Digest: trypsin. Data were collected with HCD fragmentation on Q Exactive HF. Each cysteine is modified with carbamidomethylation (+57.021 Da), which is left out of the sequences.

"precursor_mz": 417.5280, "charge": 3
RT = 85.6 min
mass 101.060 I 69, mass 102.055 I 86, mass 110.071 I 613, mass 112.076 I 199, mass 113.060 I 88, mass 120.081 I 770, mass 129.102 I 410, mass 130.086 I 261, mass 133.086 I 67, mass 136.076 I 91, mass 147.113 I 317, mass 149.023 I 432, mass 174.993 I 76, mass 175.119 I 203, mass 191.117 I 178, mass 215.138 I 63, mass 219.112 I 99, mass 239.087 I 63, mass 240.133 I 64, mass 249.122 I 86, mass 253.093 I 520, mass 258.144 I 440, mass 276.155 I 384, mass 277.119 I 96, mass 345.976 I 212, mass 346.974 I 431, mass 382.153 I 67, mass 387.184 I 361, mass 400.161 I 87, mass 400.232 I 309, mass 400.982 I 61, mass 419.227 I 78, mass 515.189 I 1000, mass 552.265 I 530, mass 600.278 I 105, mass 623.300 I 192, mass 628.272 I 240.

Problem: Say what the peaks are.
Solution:
y1: 147.113
y2: 276.155
y4: 552.265
y5: 623.300
b2: 253.093
b3: 400.161
b4: 515.189
b5: 628.272
y1-H2O: 129.102
y1-NH3: 130.086
y2-H2O: 258.144
y3-H2O: 387.184
b3-H2O: 382.153
a5: 600.278
int(AF-CO): 191.117
int(AF): 219.112
int(FE-CO): 249.122
int(FE): 277.119
immonium E: 102.055
immonium H: 110.071
immonium F: 120.081

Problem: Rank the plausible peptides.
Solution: HDFDLAFEEK (almost certain, 99%)

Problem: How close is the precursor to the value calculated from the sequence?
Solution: Error in ppm: +0.5 (calculated m/z 417.5278).

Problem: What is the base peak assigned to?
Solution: Identity of m/z 515.189: b4 - the first 4 residues (HDFD), charge 1+.